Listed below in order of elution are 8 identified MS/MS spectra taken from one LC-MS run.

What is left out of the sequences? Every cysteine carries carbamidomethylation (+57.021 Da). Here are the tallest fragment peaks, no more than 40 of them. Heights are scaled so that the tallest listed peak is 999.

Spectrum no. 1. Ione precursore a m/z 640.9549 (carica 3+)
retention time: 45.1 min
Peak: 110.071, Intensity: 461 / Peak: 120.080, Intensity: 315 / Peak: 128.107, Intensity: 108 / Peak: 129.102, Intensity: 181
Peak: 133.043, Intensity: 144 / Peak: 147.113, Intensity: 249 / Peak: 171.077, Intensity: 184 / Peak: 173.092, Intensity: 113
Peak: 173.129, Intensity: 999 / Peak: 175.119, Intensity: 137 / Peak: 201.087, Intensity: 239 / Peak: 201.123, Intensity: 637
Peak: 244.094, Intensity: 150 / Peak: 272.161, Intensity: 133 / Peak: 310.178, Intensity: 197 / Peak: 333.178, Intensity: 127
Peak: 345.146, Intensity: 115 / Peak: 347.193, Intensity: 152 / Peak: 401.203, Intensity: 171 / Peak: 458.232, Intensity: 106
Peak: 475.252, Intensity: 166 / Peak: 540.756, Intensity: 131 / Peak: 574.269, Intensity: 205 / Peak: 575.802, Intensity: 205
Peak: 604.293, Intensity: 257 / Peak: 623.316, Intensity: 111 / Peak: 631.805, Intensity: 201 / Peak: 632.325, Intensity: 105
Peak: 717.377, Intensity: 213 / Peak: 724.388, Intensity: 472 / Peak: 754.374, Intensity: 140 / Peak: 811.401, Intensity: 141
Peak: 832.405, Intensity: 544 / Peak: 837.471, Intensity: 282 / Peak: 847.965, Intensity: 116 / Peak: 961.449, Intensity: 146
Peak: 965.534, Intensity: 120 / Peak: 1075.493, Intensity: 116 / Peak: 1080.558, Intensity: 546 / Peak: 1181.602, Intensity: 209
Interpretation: SLAELGDCNEDLEQAEK (very high, 99%)
Modified residues: only the fixed ones
Molecular formula: C77H125N21O34S
Matched intensity: 49%
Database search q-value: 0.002
Annotated peaks: 173.129 (a2), 201.123 (b2), 832.405 (y7), 604.293 (y5), 147.113 (y1), 201.087 (AE internal), 717.377 (y6), 129.102 (y1-H2O), 401.203 (b4), 475.252 (y4), 347.193 (y3), 244.094 (NE internal), 961.449 (y8), 133.043 (imm. C(cam)), 272.161 (b3), 1075.493 (y9), 173.092 (AE-CO internal)

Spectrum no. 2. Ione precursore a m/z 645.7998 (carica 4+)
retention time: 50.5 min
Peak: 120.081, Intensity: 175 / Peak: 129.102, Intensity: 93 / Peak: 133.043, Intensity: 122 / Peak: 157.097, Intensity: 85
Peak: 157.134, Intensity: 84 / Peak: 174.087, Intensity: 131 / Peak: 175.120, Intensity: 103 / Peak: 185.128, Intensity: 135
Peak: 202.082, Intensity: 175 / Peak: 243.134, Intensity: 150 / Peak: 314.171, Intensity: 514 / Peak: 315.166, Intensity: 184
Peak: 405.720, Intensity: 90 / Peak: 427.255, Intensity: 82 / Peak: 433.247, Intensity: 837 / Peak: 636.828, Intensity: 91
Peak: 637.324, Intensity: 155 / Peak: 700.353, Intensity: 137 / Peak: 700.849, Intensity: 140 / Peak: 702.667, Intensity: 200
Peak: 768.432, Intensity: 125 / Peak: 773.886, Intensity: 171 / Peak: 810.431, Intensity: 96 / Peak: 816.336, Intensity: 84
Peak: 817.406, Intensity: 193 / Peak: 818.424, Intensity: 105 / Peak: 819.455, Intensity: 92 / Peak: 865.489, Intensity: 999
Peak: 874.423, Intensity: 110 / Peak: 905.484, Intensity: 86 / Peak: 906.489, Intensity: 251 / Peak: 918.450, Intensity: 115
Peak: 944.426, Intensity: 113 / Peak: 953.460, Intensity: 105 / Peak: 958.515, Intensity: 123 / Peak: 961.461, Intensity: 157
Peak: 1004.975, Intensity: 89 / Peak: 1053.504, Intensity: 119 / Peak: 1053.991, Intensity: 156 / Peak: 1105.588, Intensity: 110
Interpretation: NSLCPSSSNSFTQLLKEDCHQK (very high, 99%)
Modified residues: only the fixed ones
Molecular formula: C106H170N32O39S2
Matched intensity: 34%
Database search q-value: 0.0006
Annotated peaks: 702.667 (y18+++), 817.406 (y13++), 315.166 (b3), 202.082 (b2), 120.081 (imm. F), 773.886 (y12++), 961.461 (y16++), 700.849 (y11++ 13C), 700.353 (y11++), 174.087 (a2), 133.043 (imm. C(cam)), 1053.504 (y18++), 944.426 (y7), 874.423 (y14++), 129.102 (y1-H2O), 1004.975 (b18++), 816.336 (y6)
Likely interfering peptide: LEALPPTPGQLR (2+, m/z 646.37): 175.120 (y1), 243.134 (b2), 314.171 (b3), 427.255 (b4), 768.432 (y7), 865.489 (y8)

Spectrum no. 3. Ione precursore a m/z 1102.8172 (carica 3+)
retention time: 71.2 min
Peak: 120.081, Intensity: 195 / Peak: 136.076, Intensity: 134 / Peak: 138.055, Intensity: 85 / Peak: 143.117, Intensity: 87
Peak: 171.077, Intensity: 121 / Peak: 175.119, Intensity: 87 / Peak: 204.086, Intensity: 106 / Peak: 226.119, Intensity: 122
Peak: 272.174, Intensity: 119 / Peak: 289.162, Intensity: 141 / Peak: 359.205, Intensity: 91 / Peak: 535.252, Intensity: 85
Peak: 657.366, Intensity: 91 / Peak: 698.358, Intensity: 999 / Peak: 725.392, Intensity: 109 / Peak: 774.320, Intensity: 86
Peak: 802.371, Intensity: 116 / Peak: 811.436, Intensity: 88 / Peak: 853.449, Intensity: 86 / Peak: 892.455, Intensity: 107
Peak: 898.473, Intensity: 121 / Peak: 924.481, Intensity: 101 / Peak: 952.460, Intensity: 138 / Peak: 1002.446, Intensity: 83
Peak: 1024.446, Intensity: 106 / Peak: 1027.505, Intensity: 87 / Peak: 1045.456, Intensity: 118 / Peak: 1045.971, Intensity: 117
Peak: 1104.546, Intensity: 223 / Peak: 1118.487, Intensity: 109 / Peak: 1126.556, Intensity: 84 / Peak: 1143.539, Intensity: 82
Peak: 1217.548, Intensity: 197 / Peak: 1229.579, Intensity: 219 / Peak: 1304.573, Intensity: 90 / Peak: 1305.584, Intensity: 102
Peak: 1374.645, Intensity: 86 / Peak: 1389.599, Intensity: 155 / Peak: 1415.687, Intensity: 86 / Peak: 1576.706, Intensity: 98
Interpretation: GVNSCQQCLAVSPVCAWCSDESLPQNSPR (high, 90%)
Modified residues: only the fixed ones
Molecular formula: C134H212N42O48S4
Matched intensity: 51%
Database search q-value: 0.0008
Organism: Rattus norvegicus
Annotated peaks: 698.358 (y6), 1229.579 (y11), 1217.548 (b11), 1389.599 (y12), 226.119 (PQ internal), 898.473 (y8), 272.174 (y2), 1045.456 (y18++), 1118.487 (b10), 1305.584 (b12 13C), 359.205 (y3), 1304.573 (b12), 811.436 (y7), 175.119 (y1), 1027.505 (y9), 774.320 (b7)

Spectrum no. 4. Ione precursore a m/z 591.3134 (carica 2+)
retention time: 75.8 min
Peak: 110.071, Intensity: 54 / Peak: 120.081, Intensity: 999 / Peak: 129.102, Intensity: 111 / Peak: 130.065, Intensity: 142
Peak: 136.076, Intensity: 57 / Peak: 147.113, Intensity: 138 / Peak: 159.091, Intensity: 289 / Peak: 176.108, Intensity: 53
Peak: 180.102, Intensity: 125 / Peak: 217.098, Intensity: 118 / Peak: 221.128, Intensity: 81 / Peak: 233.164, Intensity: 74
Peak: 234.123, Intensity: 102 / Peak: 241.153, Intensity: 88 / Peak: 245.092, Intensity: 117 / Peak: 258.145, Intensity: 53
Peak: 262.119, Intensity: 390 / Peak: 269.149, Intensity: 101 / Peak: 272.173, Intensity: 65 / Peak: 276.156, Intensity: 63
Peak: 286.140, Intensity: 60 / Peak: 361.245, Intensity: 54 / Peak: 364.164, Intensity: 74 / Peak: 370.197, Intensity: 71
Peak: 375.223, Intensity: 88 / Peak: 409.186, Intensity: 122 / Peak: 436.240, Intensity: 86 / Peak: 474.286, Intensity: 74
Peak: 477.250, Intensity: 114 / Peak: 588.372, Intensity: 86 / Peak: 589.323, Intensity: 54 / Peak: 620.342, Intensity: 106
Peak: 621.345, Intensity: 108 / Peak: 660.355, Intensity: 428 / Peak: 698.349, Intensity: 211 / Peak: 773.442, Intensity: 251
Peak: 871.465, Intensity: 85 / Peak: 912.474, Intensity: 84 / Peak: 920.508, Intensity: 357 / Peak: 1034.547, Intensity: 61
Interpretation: FNFIADVVEK (very high, 99%)
Modified residues: none
Molecular formula: C56H84N12O16
Matched intensity: 60%
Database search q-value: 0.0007
Organism: Rattus norvegicus
Annotated peaks: 120.081 (imm. F), 660.355 (y6), 262.119 (b2), 920.508 (y8), 773.442 (y7), 147.113 (y1), 409.186 (b3), 245.092 (b2-NH3), 129.102 (y1-H2O), 234.123 (a2), 375.223 (y3), 474.286 (y4), 276.156 (y2), 1034.547 (y9), 286.140 (ADV internal), 589.323 (y5), 258.145 (y2-H2O)

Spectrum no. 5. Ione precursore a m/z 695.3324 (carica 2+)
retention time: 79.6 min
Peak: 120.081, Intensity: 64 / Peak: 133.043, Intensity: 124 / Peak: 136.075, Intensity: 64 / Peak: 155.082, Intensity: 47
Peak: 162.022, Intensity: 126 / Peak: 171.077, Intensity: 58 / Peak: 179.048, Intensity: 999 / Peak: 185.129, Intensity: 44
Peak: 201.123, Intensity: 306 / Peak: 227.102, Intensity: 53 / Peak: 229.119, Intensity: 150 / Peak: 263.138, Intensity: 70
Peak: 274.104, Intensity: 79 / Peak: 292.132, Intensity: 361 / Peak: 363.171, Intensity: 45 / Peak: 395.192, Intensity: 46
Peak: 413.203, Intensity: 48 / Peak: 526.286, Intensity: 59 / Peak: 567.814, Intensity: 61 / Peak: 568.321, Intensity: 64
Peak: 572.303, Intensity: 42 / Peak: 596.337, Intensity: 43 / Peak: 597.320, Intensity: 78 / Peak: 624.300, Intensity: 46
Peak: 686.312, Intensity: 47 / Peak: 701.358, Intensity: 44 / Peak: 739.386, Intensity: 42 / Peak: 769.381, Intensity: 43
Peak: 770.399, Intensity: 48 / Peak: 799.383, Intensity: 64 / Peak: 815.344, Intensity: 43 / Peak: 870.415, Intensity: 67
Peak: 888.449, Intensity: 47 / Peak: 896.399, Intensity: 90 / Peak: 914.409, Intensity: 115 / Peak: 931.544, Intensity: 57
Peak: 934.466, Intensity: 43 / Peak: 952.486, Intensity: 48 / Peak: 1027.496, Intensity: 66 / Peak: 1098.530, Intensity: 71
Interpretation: DITGDPESVLALC (very high, 99%)
Modified residues: only the fixed ones
Molecular formula: C58H96N14O23S
Matched intensity: 69%
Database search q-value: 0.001
Organism: Rattus norvegicus
Annotated peaks: 179.048 (y1), 292.132 (y2), 201.123 (a2), 229.119 (b2), 133.043 (imm. C(cam)), 914.409 (b9), 896.399 (b9-H2O), 274.104 (TGD internal), 597.320 (PESVLA internal), 1098.530 (b11), 1027.496 (b10), 526.286 (PESVL internal), 227.102 (PE internal), 413.203 (PESV internal), 888.449 (y8), 363.171 (y3), 185.129 (LA internal), 815.344 (b8)

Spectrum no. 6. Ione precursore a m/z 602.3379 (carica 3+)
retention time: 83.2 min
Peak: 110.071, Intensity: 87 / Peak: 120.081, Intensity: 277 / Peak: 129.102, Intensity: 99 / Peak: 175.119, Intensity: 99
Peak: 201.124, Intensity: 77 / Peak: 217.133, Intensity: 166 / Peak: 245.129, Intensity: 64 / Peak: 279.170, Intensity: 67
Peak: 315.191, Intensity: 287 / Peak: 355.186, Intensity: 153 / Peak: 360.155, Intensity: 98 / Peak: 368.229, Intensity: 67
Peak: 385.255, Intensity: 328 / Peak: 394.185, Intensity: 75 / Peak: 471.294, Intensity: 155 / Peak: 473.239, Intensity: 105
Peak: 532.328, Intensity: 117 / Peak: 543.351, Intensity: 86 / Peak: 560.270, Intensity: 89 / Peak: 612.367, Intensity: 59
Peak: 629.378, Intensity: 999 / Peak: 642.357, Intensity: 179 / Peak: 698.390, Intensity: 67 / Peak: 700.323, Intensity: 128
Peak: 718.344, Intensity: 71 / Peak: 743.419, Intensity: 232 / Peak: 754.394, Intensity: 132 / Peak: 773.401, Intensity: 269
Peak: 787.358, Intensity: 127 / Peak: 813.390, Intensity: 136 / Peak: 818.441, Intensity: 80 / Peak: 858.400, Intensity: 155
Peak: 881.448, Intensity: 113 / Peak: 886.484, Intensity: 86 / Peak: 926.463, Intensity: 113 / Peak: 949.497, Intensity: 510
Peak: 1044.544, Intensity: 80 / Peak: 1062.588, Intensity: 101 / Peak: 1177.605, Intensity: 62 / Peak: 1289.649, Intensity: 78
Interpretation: KLTSISFGDLNPFPLR (high, 90%)
Modified residues: none
Molecular formula: C84H133N21O23
Matched intensity: 60%
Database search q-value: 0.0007
Organism: Rattus norvegicus
Annotated peaks: 629.378 (y5), 949.497 (b9), 385.255 (y3), 315.191 (y5++), 120.081 (imm. F), 773.401 (y14-H2O++), 743.419 (y6), 217.133 (PF-CO internal), 532.328 (y4), 1062.588 (b10), 175.119 (y1), 543.351 (b5), 201.124 (SI internal), 368.229 (y3-NH3), 245.129 (PF internal), 612.367 (b6-H2O)

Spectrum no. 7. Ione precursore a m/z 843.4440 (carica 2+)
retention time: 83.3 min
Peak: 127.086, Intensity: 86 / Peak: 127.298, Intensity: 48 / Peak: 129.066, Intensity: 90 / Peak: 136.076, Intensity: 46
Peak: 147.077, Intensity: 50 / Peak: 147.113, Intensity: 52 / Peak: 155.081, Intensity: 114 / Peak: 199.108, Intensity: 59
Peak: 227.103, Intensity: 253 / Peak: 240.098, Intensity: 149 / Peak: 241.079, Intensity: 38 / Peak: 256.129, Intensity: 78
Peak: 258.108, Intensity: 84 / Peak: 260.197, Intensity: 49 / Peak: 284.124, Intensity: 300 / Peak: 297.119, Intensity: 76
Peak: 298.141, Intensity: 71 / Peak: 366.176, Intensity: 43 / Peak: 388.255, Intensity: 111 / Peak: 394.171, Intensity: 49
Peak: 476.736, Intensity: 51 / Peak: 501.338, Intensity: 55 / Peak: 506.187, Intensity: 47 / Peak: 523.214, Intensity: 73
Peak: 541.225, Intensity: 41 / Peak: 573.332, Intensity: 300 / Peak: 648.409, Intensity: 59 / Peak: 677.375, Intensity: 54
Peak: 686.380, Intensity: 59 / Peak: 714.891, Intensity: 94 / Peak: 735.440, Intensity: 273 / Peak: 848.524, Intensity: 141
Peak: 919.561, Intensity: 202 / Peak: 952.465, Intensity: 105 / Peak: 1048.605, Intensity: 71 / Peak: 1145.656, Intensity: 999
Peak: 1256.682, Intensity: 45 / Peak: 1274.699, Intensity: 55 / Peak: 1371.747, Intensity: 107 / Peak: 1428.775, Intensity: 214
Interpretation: EQGPEPEAISFLGALK (very high, 99%)
Modified residues: none
Molecular formula: C76H120N18O25
Matched intensity: 90%
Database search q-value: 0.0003
Organism: Rattus norvegicus
Annotated peaks: 1145.656 (y11), 573.332 (y11++), 284.124 (GPE internal), 735.440 (y7), 227.103 (PE internal), 1428.775 (y14), 919.561 (y9), 240.098 (b2-H2O), 848.524 (y8), 155.081 (GP internal), 388.255 (y4), 1371.747 (y13), 714.891 (y14++), 129.066 (GA internal), 127.086 (GP-CO internal), 258.108 (b2), 297.119 (b3-H2O), 523.214 (b5-H2O), 1048.605 (y10), 298.141 (PEA internal), 648.409 (y6), 199.108 (PE-CO internal), 686.380 (y13++), 1274.699 (y12), 501.338 (y5), 677.375 (y13-H2O++), 147.113 (y1), 394.171 (b4-H2O), 260.197 (y2), 1256.682 (y12-H2O), 541.225 (b5), 241.079 (b2-NH3)

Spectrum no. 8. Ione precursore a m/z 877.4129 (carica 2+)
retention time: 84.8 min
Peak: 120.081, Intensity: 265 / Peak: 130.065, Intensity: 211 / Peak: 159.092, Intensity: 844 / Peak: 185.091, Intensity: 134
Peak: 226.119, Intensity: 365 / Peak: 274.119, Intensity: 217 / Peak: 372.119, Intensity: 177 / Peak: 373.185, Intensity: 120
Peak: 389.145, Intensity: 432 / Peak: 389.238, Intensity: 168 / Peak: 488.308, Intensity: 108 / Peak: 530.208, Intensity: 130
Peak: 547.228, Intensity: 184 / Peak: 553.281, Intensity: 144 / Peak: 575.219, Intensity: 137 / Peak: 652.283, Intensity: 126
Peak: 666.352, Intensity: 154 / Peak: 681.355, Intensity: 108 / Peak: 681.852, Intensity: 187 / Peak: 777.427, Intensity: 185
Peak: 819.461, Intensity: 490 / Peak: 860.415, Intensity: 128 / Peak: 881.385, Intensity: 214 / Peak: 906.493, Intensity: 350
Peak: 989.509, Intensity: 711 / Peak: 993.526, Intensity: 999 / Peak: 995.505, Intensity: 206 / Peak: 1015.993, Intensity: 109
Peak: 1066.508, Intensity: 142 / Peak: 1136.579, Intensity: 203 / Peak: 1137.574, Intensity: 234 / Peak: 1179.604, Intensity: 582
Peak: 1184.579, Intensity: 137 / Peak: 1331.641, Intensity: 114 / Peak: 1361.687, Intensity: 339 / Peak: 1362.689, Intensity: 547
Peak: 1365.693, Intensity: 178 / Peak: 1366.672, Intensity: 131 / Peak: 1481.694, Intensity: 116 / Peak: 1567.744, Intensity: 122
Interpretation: WSDWWSSPSFVIEK (very high, 99%)
Modified residues: none
Molecular formula: C85H112N18O23
Matched intensity: 49%
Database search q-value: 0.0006
Organism: Rattus norvegicus
Annotated peaks: 993.526 (y9), 159.092 (imm. W), 1179.604 (y10), 819.461 (y7), 389.145 (b3), 906.493 (y8), 120.081 (imm. F), 274.119 (b2), 547.228 (WWSS internal), 1365.693 (y11), 389.238 (y3), 185.091 (SP internal), 1567.744 (y13), 488.308 (y4)

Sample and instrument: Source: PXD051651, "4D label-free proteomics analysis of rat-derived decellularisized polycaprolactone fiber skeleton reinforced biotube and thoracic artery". The analysed material came from Rattus norvegicus. Sample conditions: material: decellularized polycaprolactone fiber reinforced biotube. Digestion of the proteins employed trypsin. For these measurements the instrument was Orbitrap Fusion and fragmentation was done by HCD.